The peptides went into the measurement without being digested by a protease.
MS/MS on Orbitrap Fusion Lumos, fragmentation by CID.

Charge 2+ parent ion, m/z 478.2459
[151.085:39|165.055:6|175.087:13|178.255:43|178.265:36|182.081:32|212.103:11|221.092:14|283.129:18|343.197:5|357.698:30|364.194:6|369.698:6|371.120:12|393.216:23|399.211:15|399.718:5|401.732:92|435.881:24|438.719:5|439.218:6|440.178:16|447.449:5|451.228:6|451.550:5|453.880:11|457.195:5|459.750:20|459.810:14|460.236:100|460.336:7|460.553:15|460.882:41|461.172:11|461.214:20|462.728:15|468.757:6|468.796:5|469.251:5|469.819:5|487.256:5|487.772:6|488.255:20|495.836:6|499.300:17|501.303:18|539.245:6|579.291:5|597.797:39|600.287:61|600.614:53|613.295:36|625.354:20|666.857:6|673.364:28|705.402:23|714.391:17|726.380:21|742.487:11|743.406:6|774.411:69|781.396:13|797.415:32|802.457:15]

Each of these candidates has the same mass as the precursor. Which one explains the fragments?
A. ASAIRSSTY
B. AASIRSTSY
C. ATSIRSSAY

Option A, ASAIRSSTY.

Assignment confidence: 99%
Marked peaks: 182.081 -> y1, 212.103 -> b3-H2O, 283.129 -> y2, 343.197 -> b4, 399.211 -> y7++, 457.195 -> y4, 499.300 -> b5, 613.295 -> y5, 673.364 -> b7, 726.380 -> y6, 774.411 -> b8, 797.415 -> y7